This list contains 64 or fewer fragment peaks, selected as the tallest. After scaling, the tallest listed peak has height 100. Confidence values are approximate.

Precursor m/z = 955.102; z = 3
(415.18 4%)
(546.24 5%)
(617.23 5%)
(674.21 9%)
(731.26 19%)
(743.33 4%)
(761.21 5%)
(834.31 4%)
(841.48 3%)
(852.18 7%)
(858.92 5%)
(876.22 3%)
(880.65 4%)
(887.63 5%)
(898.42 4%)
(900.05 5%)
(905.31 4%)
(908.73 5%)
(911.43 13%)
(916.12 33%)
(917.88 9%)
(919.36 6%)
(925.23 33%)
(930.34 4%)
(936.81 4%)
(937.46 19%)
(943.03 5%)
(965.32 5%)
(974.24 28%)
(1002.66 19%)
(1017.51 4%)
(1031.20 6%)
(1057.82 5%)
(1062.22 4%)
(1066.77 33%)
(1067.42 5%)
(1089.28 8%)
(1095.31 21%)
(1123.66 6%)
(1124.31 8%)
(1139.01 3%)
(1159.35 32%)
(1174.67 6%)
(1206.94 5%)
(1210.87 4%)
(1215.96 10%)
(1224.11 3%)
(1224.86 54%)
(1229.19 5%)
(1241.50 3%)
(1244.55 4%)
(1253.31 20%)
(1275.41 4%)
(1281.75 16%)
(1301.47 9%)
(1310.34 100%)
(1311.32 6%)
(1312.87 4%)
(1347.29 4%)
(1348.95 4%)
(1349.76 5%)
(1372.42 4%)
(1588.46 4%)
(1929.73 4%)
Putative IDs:
#1 VQEQFESLQEELQDMLGGAGGAMGGGPGA 90%
Theoretical neutral mass: 2862.2800 Da; Share of listed intensity explained: 70%; Protein: Prefoldin subunit beta (pfdB, Q9HSH0); Protein positions: 97-125; Protein's organism: Halobacterium salinarum; Precursor neutral mass: 2862.284 Da; Order not fixed by the main ion series: V1-E6, S7-Q9, L12-Q13, G18-A19, P27-A29
What each peak is: 415.18 is y6 | 546.24 is y7 | 617.23 is y8 | 674.21 is y9 | 731.26 is y10 | 743.33 is b6-H2O | 761.21 is b6 | 852.18 is b14++ | 908.73 is b15-H2O++ | 916.12 is y13 | 917.88 is b15++ | 965.32 is b16-H2O++ | 974.24 is b16++ | 1002.66 is b17++ | 1057.82 is b19-H2O++ | 1066.77 is b19++ | 1089.28 is b9 | 1095.31 is b20++ | 1159.35 is b22++ | 1215.96 is b23-H2O++ | 1224.86 is b23++ | 1244.55 is b24-H2O++ | 1253.31 is b24++ | 1275.41 is y16 | 1281.75 is b25++ | 1301.47 is b26-H2O++ | 1310.34 is b26++ | 1347.29 is b11 | 1588.46 is b13 | 1929.73 is b16-H2O

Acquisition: The study's record names Halobacterium salinarum and Homo sapiens. Cells lysed; gas vesicles removed by flotation and ultracentrifugation (GV-depleted lysate); proteins trypsin-digested, C18 spin-column cleanup; LC-MS/MS on LTQ-Orbitrap XL, SEQUEST search. Sample details: strain: NRC-1; material: gas vesicle-depleted cell lysate; medium: complex Halobacterium medium with trace metals (CM+). The sample was digested using trypsin. Fragmentation: CID. Expect fragment mass errors of up to 0.5 m/z.